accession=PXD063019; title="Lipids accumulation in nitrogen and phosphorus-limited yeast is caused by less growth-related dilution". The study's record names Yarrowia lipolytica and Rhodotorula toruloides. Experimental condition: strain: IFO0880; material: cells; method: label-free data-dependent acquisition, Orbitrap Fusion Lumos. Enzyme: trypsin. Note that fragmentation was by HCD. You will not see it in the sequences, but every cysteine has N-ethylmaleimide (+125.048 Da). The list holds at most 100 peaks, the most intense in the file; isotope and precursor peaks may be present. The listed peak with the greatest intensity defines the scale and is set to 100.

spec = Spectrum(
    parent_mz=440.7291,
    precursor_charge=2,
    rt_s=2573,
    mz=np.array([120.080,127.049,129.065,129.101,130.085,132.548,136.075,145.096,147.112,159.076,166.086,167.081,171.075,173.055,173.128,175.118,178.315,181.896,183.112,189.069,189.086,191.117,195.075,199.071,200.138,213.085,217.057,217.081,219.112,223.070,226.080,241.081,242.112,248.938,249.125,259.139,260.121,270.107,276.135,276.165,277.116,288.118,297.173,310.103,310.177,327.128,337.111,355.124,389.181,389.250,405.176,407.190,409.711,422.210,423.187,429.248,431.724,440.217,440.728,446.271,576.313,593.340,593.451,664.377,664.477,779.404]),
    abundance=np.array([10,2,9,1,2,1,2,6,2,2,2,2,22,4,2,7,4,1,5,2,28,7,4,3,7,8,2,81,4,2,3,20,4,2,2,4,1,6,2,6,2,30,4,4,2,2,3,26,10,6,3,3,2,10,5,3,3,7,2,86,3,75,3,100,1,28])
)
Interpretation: TDAFGLTR, probability 99%
Monoisotopic mass: 879.4450 Da
Precursor error: -1.6 ppm
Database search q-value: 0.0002
Precursor neutral mass: 879.444 Da
Order not fixed by the main ion series: none
Assignments: 664.377 (y6) | 446.271 (y4) | 217.081 (b2) | 593.340 (y5) | 288.118 (b3) | 779.404 (y7) | 189.086 (a2) | 120.080 (immonium F) | 175.118 (y1) | 191.117 (int(AF-CO)) | 276.165 (y2) | 270.107 (b3-H2O) | 389.250 (y3) | 219.112 (int(AF)) | 259.139 (y2-NH3) | 297.173 (y5^2) | 431.724 (prec-H2O^2) | 576.313 (y5-NH3) | 429.248 (y4-NH3) | 199.071 (b2-H2O) | 440.728 (prec^2) | 276.135 (int(AFG)) | 260.121 (a3)